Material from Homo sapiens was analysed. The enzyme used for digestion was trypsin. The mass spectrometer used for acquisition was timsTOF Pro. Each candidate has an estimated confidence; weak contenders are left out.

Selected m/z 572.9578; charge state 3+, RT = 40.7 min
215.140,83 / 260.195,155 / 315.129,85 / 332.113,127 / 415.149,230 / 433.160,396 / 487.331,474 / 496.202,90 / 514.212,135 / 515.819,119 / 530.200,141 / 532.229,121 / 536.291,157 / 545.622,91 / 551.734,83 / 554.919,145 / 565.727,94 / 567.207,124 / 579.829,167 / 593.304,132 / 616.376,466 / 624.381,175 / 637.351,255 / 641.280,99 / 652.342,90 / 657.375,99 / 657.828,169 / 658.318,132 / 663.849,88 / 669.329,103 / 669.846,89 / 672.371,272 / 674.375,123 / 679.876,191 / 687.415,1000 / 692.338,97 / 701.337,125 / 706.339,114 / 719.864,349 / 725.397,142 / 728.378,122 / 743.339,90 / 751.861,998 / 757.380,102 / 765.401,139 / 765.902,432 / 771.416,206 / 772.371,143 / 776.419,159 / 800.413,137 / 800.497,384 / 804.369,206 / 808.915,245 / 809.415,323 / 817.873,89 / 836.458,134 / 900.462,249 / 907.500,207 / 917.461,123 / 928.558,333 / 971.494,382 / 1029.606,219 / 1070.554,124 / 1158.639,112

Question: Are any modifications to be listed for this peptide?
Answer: Yes. Reportable: oxidation on M10.

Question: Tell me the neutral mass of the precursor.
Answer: Neutral mass = 3 × (m/z − 1.00728) = 1715.852 Da.

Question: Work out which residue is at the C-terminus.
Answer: Lysine, symbol K.

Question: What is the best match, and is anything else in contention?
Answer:
1. TITSEDVAEM(+15.99)HNILK | 99%

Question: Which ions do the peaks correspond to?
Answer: 751.861 -> y13^2 | 487.331 -> y4 | 433.160 -> int. TSED | 971.494 -> y8 | 719.864 -> y13-CH4SO^2 | 900.462 -> y7 | 907.500 -> y8-CH4SO | 771.416 -> y6 | 624.381 -> y5 | 657.828 -> y11^2 | 260.195 -> y2 | 836.458 -> y7-CH4SO | 593.304 -> y10^2 | 701.337 -> y12^2 | 1070.554 -> y9 | 692.338 -> y12-H2O^2 | 743.339 -> y13-NH3^2 | 215.140 -> b2
Likely interfering peptide: VSGEANETQIAEALKR (3+, m/z 572.64): 616.376 -> y5 | 687.415 -> y6 | 800.497 -> y7 | 928.558 -> y8 | 1029.606 -> y9